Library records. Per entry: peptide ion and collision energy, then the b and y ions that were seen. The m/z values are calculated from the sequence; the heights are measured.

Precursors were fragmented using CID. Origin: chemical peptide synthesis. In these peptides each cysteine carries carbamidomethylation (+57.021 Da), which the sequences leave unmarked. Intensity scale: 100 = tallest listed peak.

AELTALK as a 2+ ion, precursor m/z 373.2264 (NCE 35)
* 147.113 -> 2 y1
* 201.087 -> 42 b2
* 260.197 -> 1 y2
* 273.186 -> 1 y5^2
* 314.171 -> 5 b3
* 331.234 -> 3 y3
* 337.708 -> 1 y6^2
* 415.219 -> 1 b4
* 432.282 -> 16 y4
* 486.256 -> 1 b5
* 545.366 -> 100 y5
* 599.340 -> 3 b6
* 674.408 -> 3 y6

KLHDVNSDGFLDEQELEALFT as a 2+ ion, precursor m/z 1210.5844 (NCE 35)
* 379.245 -> 1 b3
* 380.218 -> 1 y3
* 451.255 -> 1 y4
* 494.272 -> 1 b4
* 557.270 -> 1 b10^2
* 580.298 -> 1 y5
* 593.341 -> 2 b5
* 671.325 -> 1 b12^2
* 693.382 -> 1 y6
* 707.383 -> 2 b6
* 794.416 -> 1 b7
* 799.876 -> 1 b14^2
* 822.424 -> 1 y7
* 864.397 -> 2 b15^2
* 909.442 -> 11 b8
* 920.939 -> 4 b16^2
* 950.483 -> 1 y8
* 966.464 -> 1 b9
* 985.461 -> 17 b17^2
* 1020.979 -> 41 b18^2
* 1077.521 -> 97 b19^2
* 1079.526 -> 4 y9
* 1113.532 -> 5 b10
* 1146.537 -> 2 y20^2
* 1151.055 -> 100 b20^2
* 1194.552 -> 1 y10
* 1226.616 -> 5 b11
* 1307.637 -> 1 y11
* 1341.643 -> 9 b12
* 1454.705 -> 1 y12
* 1470.686 -> 4 b13
* 1511.726 -> 3 y13
* 1598.745 -> 3 b14
* 1626.753 -> 1 y14
* 1713.785 -> 1 y15
* 1727.787 -> 3 b15
* 1827.828 -> 1 y16
* 1840.871 -> 4 b16
* 1926.897 -> 1 y17
* 1969.914 -> 2 b17

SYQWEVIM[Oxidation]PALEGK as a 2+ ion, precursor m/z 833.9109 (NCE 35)
* 251.103 -> 1 b2
* 333.177 -> 9 y3
* 379.161 -> 6 b3
* 381.197 -> 1 y7^2
* 437.739 -> 1 y8^2
* 446.261 -> 4 y4
* 487.273 -> 1 y9^2
* 517.298 -> 1 y5
* 551.794 -> 1 y10^2
* 565.241 -> 9 b4
* 614.351 -> 100 y6
* 644.834 -> 2 y11^2
* 694.283 -> 13 b5
* 708.863 -> 16 y12^2
* 761.386 -> 60 y7
* 790.395 -> 1 y13^2
* 793.352 -> 27 b6
* 874.470 -> 56 y8
* 906.436 -> 24 b7
* 973.539 -> 37 y9
* 1053.471 -> 63 b8
* 1102.581 -> 28 y10
* 1150.524 -> 1 b9
* 1221.561 -> 5 b10
* 1288.661 -> 22 y11
* 1334.645 -> 18 b11
* 1416.719 -> 1 y12
* 1463.688 -> 13 b12
* 1520.709 -> 1 b13

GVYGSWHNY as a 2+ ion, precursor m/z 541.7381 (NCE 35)
* 157.097 -> 1 b2
* 182.081 -> 2 y1
* 296.124 -> 2 y2
* 310.135 -> 1 y4^2
* 320.160 -> 7 b3
* 353.651 -> 1 y5^2
* 377.182 -> 4 b4
* 382.162 -> 1 y6^2
* 394.180 -> 1 b7^2
* 433.183 -> 4 y3
* 451.201 -> 2 b8^2
* 463.693 -> 100 y7^2
* 464.214 -> 100 b5
* 619.262 -> 10 y4
* 650.293 -> 2 b6
* 706.294 -> 10 y5
* 763.316 -> 27 y6
* 787.352 -> 3 b7
* 901.395 -> 4 b8
* 926.379 -> 21 y7
* 1025.448 -> 1 y8

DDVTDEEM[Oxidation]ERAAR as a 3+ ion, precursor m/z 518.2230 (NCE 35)
* 159.100 -> 1 y3^2
* 175.119 -> 2 y1
* 231.061 -> 17 b2
* 237.151 -> 1 y4^2
* 246.156 -> 1 y2
* 317.193 -> 1 y3
* 330.130 -> 23 b3
* 431.177 -> 15 b4
* 439.711 -> 16 y7^2
* 473.294 -> 2 y4
* 504.232 -> 20 y8^2
* 546.204 -> 2 b5
* 561.746 -> 46 y9^2
* 602.337 -> 1 y5
* 618.738 -> 1 b10^2
* 654.256 -> 1 b11^2
* 661.804 -> 100 y11^2
* 719.317 -> 12 y12^2
* 749.372 -> 1 y6
* 804.289 -> 1 b7
* 878.415 -> 1 y7
* 951.325 -> 1 b8
* 1080.367 -> 1 b9

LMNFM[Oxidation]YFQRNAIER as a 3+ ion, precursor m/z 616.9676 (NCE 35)
* 175.119 -> 1 y1
* 209.126 -> 1 y3^2
* 244.645 -> 1 y4^2
* 245.132 -> 4 b2
* 304.162 -> 1 y2
* 359.175 -> 2 b3
* 379.717 -> 1 y6^2
* 417.246 -> 2 y3
* 443.746 -> 2 y7^2
* 488.283 -> 1 y4
* 506.243 -> 1 b4
* 517.281 -> 2 y8^2
* 598.812 -> 4 y9^2
* 602.326 -> 1 y5
* 624.289 -> 1 b9^2
* 653.279 -> 1 b5
* 672.330 -> 7 y10^2
* 681.310 -> 1 b10^2
* 716.829 -> 2 b11^2
* 745.864 -> 13 y11^2
* 758.427 -> 1 y6
* 773.371 -> 1 b12^2
* 802.886 -> 100 y12^2
* 816.342 -> 1 b6
* 837.892 -> 1 b13^2
* 868.406 -> 12 y13^2
* 963.410 -> 1 b7
* 1091.469 -> 1 b8
* 1361.613 -> 1 b10

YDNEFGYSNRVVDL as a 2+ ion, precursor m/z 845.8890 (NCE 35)
* 247.129 -> 2 y2
* 279.098 -> 2 b2
* 346.197 -> 5 y3
* 393.140 -> 3 b3
* 445.266 -> 2 y4
* 522.183 -> 9 b4
* 585.301 -> 2 y10^2
* 601.367 -> 9 y5
* 623.760 -> 5 b10^2
* 669.251 -> 15 b5
* 673.294 -> 34 b11^2
* 706.844 -> 10 y12^2
* 715.410 -> 17 y6
* 722.828 -> 53 b12^2
* 726.273 -> 5 b6
* 764.357 -> 1 y13^2
* 780.342 -> 100 b13^2
* 802.442 -> 40 y7
* 889.336 -> 7 b7
* 965.505 -> 13 y8
* 976.368 -> 3 b8
* 1022.527 -> 40 y9
* 1090.411 -> 3 b9
* 1169.595 -> 26 y10
* 1246.512 -> 12 b10
* 1298.638 -> 4 y11
* 1345.581 -> 26 b11
* 1412.680 -> 2 y12
* 1444.649 -> 14 b12
* 1527.707 -> 1 y13
* 1559.676 -> 1 b13

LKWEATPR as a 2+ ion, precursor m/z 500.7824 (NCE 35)
* 175.119 -> 1 y1
* 222.632 -> 1 y4^2
* 242.186 -> 19 b2
* 272.172 -> 3 y2
* 279.158 -> 1 b4^2
* 287.153 -> 1 y5^2
* 365.200 -> 1 b6^2
* 373.219 -> 5 y3
* 380.193 -> 1 y6^2
* 413.727 -> 1 b7^2
* 428.266 -> 9 b3
* 444.240 -> 25 y7^2
* 444.257 -> 25 y4
* 557.308 -> 3 b4
* 573.299 -> 18 y5
* 628.345 -> 3 b5
* 729.393 -> 2 b6
* 759.378 -> 100 y6
* 826.446 -> 1 b7
* 887.473 -> 1 y7

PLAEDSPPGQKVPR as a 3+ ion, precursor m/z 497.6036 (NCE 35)
* 175.119 -> 1 y1
* 186.124 -> 1 y3^2
* 211.144 -> 10 b2
* 250.171 -> 1 y4^2
* 272.172 -> 2 y2
* 282.181 -> 4 b3
* 314.200 -> 1 y5^2
* 342.711 -> 1 y6^2
* 371.240 -> 2 y3
* 391.238 -> 3 y7^2
* 411.224 -> 3 b4
* 439.764 -> 11 y8^2
* 483.280 -> 42 y9^2
* 526.251 -> 13 b5
* 540.793 -> 10 y10^2
* 560.785 -> 1 b11^2
* 605.315 -> 17 y11^2
* 610.320 -> 1 b12^2
* 613.283 -> 2 b6
* 627.394 -> 1 y5
* 640.833 -> 100 y12^2
* 658.846 -> 1 b13^2
* 684.415 -> 1 y6
* 697.375 -> 20 y13^2
* 710.336 -> 1 b7
* 781.468 -> 3 y7
* 864.410 -> 1 b9
* 878.521 -> 1 y8
* 965.553 -> 1 y9
* 992.468 -> 1 b10
* 1080.580 -> 1 y10

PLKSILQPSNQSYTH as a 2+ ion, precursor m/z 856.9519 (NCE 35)
* 257.124 -> 1 y2
* 339.239 -> 5 b3
* 390.753 -> 1 b7^2
* 420.188 -> 2 y3
* 426.271 -> 2 b4
* 439.279 -> 1 b8^2
* 467.207 -> 1 y8^2
* 507.220 -> 4 y4
* 531.236 -> 1 y9^2
* 539.355 -> 6 b5
* 635.278 -> 2 y5
* 644.320 -> 1 y11^2
* 647.362 -> 1 b12^2
* 652.439 -> 19 b6
* 687.836 -> 1 y12^2
* 728.893 -> 1 b13^2
* 749.321 -> 3 y6
* 751.884 -> 20 y13^2
* 779.417 -> 3 b14^2
* 780.498 -> 68 b7
* 808.426 -> 2 y14^2
* 836.353 -> 3 y7
* 877.551 -> 1 b8
* 933.406 -> 100 y8
* 964.583 -> 1 b9
* 1061.465 -> 6 y9
* 1078.625 -> 2 b10
* 1174.549 -> 20 y10
* 1206.684 -> 3 b11
* 1287.633 -> 4 y11
* 1293.716 -> 2 b12
* 1374.665 -> 9 y12
* 1456.779 -> 4 b13
* 1502.760 -> 1 y13
* 1557.827 -> 7 b14
* 1615.844 -> 1 y14

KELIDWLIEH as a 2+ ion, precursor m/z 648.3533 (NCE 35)
* 258.145 -> 16 b2
* 285.119 -> 28 y2
* 300.174 -> 2 b5^2
* 349.187 -> 1 y5^2
* 371.229 -> 16 b3
* 393.213 -> 1 b6^2
* 398.203 -> 27 y3
* 463.243 -> 2 y7^2
* 484.313 -> 26 b4
* 506.297 -> 2 b8^2
* 511.287 -> 27 y4
* 584.306 -> 6 y9^2
* 599.340 -> 68 b5
* 697.367 -> 88 y5
* 785.419 -> 21 b6
* 812.394 -> 90 y6
* 898.503 -> 42 b7
* 925.478 -> 45 y7
* 1011.587 -> 85 b8
* 1038.562 -> 67 y8
* 1140.630 -> 100 b9
* 1167.604 -> 77 y9

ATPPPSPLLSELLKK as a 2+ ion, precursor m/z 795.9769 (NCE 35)
* 270.145 -> 1 b3
* 275.208 -> 1 y2
* 367.198 -> 1 b4
* 388.292 -> 1 y3
* 464.250 -> 1 b5
* 472.313 -> 1 y8^2
* 501.376 -> 1 y4
* 551.282 -> 1 b6
* 564.355 -> 1 y10^2
* 630.419 -> 1 y5
* 709.935 -> 100 y13^2
* 717.451 -> 1 y6
* 722.924 -> 1 b14^2
* 760.458 -> 1 y14^2
* 761.419 -> 1 b8
* 830.535 -> 1 y7
* 874.503 -> 1 b9
* 943.619 -> 1 y8
* 961.535 -> 1 b10
* 1040.671 -> 1 y9
* 1090.578 -> 1 b11
* 1127.703 -> 1 y10
* 1203.662 -> 1 b12
* 1224.756 -> 1 y11
* 1316.746 -> 1 b13
* 1321.809 -> 2 y12
* 1418.862 -> 1 y13
* 1444.841 -> 1 b14